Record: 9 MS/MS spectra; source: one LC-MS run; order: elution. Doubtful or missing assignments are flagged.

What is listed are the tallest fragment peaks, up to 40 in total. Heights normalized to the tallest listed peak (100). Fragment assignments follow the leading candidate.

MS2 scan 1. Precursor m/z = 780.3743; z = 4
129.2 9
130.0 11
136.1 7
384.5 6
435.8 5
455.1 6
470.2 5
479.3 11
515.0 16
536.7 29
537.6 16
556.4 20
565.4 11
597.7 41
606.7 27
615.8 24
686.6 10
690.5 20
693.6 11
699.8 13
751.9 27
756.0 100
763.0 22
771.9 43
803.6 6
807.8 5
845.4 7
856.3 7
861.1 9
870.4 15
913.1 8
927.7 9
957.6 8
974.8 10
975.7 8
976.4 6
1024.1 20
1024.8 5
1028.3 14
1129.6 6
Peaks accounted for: no ion series assigned
Peptide matches: unidentified
Measured neutral mass: 3117.468 Da

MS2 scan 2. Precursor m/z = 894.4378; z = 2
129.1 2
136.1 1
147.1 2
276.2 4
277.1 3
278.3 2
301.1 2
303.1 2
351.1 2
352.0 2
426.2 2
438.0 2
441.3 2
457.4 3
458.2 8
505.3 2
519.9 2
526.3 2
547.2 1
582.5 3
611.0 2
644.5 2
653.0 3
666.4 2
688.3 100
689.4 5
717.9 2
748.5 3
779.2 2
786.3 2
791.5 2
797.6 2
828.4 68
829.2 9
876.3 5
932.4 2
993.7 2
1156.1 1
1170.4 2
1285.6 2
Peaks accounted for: no ion series assigned
Peptide matches: unidentified
Measured neutral mass: 1786.861 Da

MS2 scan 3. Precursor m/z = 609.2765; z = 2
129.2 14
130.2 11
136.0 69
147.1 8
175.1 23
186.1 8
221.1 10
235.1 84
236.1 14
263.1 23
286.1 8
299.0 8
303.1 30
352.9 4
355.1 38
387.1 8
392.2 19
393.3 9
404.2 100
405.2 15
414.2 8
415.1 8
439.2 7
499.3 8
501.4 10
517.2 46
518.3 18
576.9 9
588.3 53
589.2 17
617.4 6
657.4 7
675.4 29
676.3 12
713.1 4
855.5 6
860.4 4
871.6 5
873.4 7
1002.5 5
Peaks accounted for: no ion series assigned
Peptide matches: no confident match
Measured neutral mass: 1216.538 Da

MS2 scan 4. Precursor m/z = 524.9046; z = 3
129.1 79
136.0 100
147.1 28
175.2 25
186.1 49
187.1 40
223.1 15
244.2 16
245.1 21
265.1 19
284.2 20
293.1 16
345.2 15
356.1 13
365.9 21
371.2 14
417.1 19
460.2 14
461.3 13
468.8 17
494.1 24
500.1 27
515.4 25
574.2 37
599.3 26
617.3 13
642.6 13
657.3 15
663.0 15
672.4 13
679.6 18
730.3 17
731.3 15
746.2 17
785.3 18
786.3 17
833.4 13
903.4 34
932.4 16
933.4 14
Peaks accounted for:
  147.1 y1
  284.2 y2
  371.2 y3
  186.1 y3^2
  599.3 y5
  932.4 y8
  293.1 b2
  129.1 y1-18
  460.2 b4-18
  265.1 a2
  136.0 imm Y
Peptide matches: {"YENAYGEFVESHK": "99%"}
Explained intensity: 40%; Backbone bonds with an ion: 6 of 12; Measured neutral mass: 1571.692 Da

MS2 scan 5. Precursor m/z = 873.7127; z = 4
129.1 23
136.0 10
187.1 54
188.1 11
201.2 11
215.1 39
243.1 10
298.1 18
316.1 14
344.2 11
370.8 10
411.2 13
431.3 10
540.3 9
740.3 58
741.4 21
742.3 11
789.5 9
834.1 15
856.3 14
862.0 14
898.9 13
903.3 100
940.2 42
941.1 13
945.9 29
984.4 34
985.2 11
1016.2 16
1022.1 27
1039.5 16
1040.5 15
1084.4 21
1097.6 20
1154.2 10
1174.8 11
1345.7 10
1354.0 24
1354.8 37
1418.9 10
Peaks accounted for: no ion series assigned
Peptide matches: unidentified
Measured neutral mass: 3490.822 Da

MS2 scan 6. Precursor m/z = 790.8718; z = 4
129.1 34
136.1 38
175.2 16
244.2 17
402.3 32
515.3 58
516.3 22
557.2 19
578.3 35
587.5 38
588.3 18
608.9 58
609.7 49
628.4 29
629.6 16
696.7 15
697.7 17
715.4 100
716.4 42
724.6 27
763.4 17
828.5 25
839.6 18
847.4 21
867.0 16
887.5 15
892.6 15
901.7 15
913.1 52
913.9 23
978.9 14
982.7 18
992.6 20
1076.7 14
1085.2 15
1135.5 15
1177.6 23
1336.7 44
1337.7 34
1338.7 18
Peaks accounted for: no ion series assigned
Peptide matches: no reliable match
Measured neutral mass: 3159.458 Da

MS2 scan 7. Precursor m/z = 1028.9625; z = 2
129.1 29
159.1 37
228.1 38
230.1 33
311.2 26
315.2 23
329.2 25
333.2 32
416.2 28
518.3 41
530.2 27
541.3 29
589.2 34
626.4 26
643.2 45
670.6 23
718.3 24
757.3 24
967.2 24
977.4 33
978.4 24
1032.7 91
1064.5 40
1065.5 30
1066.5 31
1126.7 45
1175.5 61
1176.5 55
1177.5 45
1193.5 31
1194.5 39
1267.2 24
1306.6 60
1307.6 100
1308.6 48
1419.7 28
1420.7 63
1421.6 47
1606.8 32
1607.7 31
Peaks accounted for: no ion series assigned
Peptide matches: none found
Measured neutral mass: 2055.910 Da

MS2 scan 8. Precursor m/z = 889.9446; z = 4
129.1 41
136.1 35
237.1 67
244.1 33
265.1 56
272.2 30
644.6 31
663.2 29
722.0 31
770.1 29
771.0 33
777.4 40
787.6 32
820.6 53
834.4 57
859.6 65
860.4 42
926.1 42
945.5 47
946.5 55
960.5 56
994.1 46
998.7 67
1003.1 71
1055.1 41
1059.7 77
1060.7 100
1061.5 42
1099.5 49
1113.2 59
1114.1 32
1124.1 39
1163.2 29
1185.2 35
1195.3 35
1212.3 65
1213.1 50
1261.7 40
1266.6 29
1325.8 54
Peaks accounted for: no ion series assigned
Peptide matches: no confident match
Measured neutral mass: 3555.749 Da

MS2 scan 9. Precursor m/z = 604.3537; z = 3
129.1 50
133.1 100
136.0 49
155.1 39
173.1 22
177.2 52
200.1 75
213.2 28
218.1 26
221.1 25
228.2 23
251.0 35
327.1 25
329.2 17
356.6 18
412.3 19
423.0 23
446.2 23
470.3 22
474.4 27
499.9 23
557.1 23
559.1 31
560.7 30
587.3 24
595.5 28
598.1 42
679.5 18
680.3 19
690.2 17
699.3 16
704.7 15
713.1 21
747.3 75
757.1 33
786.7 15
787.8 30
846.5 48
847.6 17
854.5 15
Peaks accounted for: no ion series assigned
Peptide matches: not identified
Measured neutral mass: 1810.039 Da

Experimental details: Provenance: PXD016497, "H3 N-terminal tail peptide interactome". The sample originates from Xenopus laevis. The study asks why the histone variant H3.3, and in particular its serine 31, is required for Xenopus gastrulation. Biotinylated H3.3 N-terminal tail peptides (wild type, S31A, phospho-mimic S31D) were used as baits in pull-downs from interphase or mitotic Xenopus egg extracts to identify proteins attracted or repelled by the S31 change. The sample: material: egg extract; extract: biotinylated H3.3 N-terminal tail peptide pull-down, streptavidin beads. Cleavage enzyme: trypsin. Precursors were fragmented using HCD; instrument: Orbitrap Fusion. The fragment scans are low resolution (about ±0.5 m/z).